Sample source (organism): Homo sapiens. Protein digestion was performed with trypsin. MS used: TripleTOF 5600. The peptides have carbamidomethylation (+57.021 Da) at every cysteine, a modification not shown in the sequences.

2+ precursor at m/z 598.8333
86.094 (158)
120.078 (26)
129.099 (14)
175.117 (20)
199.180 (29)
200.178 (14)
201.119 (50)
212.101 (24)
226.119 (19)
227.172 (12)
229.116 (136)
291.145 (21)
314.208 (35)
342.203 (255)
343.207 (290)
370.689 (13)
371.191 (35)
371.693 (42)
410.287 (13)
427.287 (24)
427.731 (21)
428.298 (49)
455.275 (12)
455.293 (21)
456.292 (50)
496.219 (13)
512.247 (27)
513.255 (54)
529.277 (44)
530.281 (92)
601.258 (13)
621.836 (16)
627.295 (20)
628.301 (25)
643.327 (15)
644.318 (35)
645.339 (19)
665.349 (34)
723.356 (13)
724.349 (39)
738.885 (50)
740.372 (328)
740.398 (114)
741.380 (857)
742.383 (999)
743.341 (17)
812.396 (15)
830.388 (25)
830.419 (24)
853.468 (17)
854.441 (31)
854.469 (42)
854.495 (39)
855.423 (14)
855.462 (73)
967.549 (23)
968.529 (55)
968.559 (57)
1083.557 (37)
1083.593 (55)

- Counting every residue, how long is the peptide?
  Its length is 10 residues.

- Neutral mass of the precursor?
  Taking the proton mass 1.00728 off the m/z and then multiplying by 2 gives 1195.652 Da.

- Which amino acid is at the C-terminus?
  Residue: arginine (R).

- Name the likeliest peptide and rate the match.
  LDLLLGFYSR [0.90]

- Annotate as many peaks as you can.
  immonium L/I = 86.09, immonium F = 120.08, y(1) = 175.12, a(2) = 201.12, b(2) = 229.12, a(3) = 314.21, b(3) = 342.20, y(6)^2 = 371.69, a(4) = 427.29, b(4) = 455.29, y(6) = 742.38, y(7) = 855.46, y(8) = 968.56, y(9) = 1083.59

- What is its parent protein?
  Potassium voltage-gated channel subfamily KQT member 4 (KCNQ4, P56696), residues 633 to 642.

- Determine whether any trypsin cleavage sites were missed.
  No site was missed.